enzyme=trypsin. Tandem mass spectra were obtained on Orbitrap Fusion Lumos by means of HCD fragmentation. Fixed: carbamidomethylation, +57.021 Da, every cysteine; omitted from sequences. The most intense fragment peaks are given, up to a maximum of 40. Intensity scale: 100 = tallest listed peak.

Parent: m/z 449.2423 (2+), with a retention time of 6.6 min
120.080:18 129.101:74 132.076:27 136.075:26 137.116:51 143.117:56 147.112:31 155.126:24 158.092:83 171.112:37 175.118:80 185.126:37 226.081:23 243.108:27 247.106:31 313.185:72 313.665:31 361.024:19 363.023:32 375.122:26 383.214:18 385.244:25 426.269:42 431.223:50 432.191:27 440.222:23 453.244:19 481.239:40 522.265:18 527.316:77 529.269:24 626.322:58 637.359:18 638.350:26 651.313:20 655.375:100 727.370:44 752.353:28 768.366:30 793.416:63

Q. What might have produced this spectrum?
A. NQQTIGAR(+10) (confident, 99%)

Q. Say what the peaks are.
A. y(1) at 185.13, b(2)-NH3 at 226.08, b(2) at 243.11, y(3) at 313.19, y(7)-H2O 2+ at 383.21, y(4) at 426.27, y(5) at 527.32, y(6)-H2O at 637.36, y(6)-NH3 at 638.35, y(6) at 655.38

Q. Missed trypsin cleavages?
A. None.

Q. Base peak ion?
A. Ion: y(6). m/z: 655.375. Corresponds to the last 6 residues (QTIGAR), charge 1+.

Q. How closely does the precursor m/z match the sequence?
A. The calculated value is m/z 449.2425, and the resulting error is -0.3 ppm.

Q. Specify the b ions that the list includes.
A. b2.